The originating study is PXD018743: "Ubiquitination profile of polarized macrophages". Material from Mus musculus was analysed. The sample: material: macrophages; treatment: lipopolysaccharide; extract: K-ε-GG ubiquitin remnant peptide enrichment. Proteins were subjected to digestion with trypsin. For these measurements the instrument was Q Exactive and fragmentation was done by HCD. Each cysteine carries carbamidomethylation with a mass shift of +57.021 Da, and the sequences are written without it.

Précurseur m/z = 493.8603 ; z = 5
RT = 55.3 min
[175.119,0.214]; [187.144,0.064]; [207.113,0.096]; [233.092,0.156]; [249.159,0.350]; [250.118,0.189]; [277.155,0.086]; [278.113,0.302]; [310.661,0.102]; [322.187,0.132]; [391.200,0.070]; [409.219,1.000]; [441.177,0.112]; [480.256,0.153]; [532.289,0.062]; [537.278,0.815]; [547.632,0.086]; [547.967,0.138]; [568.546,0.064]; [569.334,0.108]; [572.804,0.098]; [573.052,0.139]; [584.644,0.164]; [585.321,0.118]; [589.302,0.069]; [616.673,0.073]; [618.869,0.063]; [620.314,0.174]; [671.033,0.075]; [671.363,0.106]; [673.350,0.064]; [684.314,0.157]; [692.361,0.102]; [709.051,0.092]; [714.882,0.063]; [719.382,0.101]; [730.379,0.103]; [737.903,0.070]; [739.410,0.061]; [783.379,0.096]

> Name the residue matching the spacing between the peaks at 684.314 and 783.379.
Gap 99.065: valine (V), residue mass 99.068.

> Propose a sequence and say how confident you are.
  IYNYYKKFGYKTIVM(+15.99)GASFR (confident, 99%)

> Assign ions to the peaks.
175.119 [y1], 249.159 [a2], 250.118 [internal YN-CO], 277.155 [b2], 278.113 [internal YN], 322.187 [y2], 391.200 [b3], 409.219 [y3], 441.177 [internal YNY], 480.256 [y4], 537.278 [y5], 589.302 [b9 2+], 620.314 [y6-CH4SO], 673.350 [y12 2+], 684.314 [y6], 692.361 [y17 3+], 719.382 [y7-CH4SO], 730.379 [y18 3+], 783.379 [y7]

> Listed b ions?
b2, b3 and b9.

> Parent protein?
Transaldolase (Taldo1, Q93092), residues 220 to 239.

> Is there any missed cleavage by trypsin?
Yes; the enzyme missed 3, after K6, K7 and K11.